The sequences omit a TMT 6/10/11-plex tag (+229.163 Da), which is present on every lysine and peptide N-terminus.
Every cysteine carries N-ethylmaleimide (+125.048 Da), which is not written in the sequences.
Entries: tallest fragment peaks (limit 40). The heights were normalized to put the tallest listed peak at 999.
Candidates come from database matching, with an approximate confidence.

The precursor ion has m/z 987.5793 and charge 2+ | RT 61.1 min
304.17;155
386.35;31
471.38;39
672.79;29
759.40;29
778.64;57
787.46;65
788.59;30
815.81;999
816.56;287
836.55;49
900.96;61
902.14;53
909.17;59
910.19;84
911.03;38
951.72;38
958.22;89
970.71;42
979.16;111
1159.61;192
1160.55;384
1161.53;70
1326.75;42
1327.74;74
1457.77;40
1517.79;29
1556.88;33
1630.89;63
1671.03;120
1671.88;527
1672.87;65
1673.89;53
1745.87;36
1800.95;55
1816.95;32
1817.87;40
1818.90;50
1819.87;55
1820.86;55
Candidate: DLKPGNIFLVDER
Conf.: 99%
Other candidates: none
PTMs: only the fixed ones | Monoisotopic mass: 1973.1352 Da | Precursor error: +4.5 ppm | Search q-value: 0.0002 | Protein's organism: Mus musculus | Order not shown by the fragments: L2-K3, P4-D11, E12-R13
Fragment ions:
815.81 → y12(2+)
1159.61 → y10
304.17 → y2
1671.03 → b11
787.46 → a3
1326.75 → b8-NH3
951.72 → b5-H2O

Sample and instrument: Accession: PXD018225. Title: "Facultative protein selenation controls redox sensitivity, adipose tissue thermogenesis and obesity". The sample was prepared from Mus musculus. Protease: trypsin. How were the spectra acquired? On LTQ Orbitrap Velos, using CID. Fragment tolerance: 0.5 m/z.